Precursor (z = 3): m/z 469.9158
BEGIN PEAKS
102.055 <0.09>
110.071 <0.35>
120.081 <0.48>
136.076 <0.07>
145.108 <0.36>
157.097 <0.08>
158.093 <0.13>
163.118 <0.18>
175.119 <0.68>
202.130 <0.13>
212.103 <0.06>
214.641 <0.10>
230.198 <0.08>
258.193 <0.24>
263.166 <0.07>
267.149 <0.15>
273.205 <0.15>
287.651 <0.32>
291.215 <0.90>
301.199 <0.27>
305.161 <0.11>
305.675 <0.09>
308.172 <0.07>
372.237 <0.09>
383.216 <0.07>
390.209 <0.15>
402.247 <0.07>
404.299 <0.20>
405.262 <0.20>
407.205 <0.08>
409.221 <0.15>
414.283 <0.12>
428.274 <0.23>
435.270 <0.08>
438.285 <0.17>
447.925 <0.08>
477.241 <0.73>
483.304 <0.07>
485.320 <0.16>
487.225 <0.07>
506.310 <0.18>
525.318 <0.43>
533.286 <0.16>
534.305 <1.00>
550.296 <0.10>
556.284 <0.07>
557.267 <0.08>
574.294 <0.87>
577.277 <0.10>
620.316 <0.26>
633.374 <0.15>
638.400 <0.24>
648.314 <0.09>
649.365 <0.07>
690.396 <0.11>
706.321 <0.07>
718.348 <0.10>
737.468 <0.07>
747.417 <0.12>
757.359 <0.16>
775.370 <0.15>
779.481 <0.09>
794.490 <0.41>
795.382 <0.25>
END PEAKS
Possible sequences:
- [iTRAQ4plex]-LFEVGGSPSNTR (prob. 0.99)
Modified residues: an iTRAQ 4-plex tag on the N-terminus; Backbone bonds with an ion: 10 of 11; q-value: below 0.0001; Source protein: Serine/threonine-protein phosphatase 2B catalytic subunit gamma isoform (Ppp3cc, P48455); Residues: 97-108; Precursor neutral mass: 1406.726 Da; Order not fixed by the main ion series: N10-T11
Assignments:
BEGIN PEAKS
102.055 <0.09> "imm(E)"
110.071 <0.35> "?"
120.081 <0.48> "imm(F)"
136.076 <0.07> "?"
145.108 <0.36> "cleaved tag"
157.097 <0.08> "int VG"
158.093 <0.13> "y1-NH3"
163.118 <0.18> "?"
175.119 <0.68> "y1"
202.130 <0.13> "?"
212.103 <0.06> "?"
214.641 <0.10> "?"
230.198 <0.08> "a1"
258.193 <0.24> "b1"
263.166 <0.07> "?"
267.149 <0.15> "?"
273.205 <0.15> "?"
287.651 <0.32> "y5(2+)"
291.215 <0.90> "?"
301.199 <0.27> "?"
305.161 <0.11> "?"
305.675 <0.09> "?"
308.172 <0.07> "?"
372.237 <0.09> "?"
383.216 <0.07> "?"
390.209 <0.15> "y3"
402.247 <0.07> "?"
404.299 <0.20> "?"
405.262 <0.20> "b2"
407.205 <0.08> "?"
409.221 <0.15> "?"
414.283 <0.12> "?"
428.274 <0.23> "?"
435.270 <0.08> "?"
438.285 <0.17> "?"
447.925 <0.08> "?"
477.241 <0.73> "y4"
483.304 <0.07> "?"
485.320 <0.16> "?"
487.225 <0.07> "?"
506.310 <0.18> "a3"
525.318 <0.43> "?"
533.286 <0.16> "?"
534.305 <1.00> "b3"
550.296 <0.10> "?"
556.284 <0.07> "y5-H2O"
557.267 <0.08> "y5-NH3"
574.294 <0.87> "y5"
577.277 <0.10> "?"
620.316 <0.26> "?"
633.374 <0.15> "b4"
638.400 <0.24> "?"
648.314 <0.09> "?"
649.365 <0.07> "?"
690.396 <0.11> "b5"
706.321 <0.07> "?"
718.348 <0.10> "y7"
737.468 <0.07> "?"
747.417 <0.12> "b6"
757.359 <0.16> "y8-H2O"
775.370 <0.15> "y8"
779.481 <0.09> "?"
794.490 <0.41> "?"
795.382 <0.25> "?"
END PEAKS

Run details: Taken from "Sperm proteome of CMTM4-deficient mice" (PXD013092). The material is from Mus musculus. The sample: material: sperm; itraq mix: Cmtm4 knockout and wild type. For digestion, trypsin was used. The experiment used Q Exactive as its mass spectrometer.